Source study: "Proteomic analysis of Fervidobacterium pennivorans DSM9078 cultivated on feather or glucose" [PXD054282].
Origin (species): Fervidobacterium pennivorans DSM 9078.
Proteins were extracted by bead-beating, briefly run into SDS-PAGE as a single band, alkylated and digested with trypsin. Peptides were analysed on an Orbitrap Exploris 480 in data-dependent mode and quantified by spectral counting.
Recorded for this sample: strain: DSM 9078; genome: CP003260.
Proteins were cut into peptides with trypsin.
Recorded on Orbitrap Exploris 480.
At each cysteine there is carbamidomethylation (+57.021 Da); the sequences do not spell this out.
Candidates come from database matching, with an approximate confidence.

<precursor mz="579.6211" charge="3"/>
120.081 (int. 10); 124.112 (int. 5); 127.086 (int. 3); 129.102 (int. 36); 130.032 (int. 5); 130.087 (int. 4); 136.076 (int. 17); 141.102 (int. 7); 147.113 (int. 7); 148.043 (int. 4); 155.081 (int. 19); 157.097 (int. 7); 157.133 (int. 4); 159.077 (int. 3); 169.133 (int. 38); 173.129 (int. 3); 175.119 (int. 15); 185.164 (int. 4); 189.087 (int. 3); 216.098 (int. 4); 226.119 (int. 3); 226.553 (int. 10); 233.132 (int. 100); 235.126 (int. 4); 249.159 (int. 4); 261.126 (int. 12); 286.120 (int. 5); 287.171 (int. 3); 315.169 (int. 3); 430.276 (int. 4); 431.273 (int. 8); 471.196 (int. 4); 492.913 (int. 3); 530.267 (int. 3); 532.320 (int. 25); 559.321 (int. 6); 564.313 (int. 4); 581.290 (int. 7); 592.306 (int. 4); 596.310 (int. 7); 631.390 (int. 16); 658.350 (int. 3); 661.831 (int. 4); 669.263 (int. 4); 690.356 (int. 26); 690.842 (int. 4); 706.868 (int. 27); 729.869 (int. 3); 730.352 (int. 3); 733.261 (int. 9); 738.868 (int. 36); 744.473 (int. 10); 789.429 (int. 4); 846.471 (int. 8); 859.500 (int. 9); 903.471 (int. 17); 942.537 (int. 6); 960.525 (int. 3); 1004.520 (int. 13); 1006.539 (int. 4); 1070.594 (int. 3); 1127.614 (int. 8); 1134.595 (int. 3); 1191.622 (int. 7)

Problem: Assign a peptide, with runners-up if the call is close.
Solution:
1) M(+15.99)IPGMGGAM(+15.99)DLVTGAKR (confidence 0.99)

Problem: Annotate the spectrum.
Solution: y1 175.119; y4 431.273; y5 532.320; y6 631.390; y7 744.473; y8 859.500; y9 1006.539; y11 1134.595; y12 1191.622; y12^2 596.310; y13^2 661.831; y15^2 738.868; y15^3 492.913; b2 261.126; y9-64 942.537; y11-64 1070.594; y12-64 1127.614; y12-64^2 564.313; y15-64^2 706.868; y15-18^2 729.869; y15-17^2 730.352; a2 233.132; internal-PG-28 127.086; internal-PG 155.081; internal-TG 159.077; internal-PGM 286.120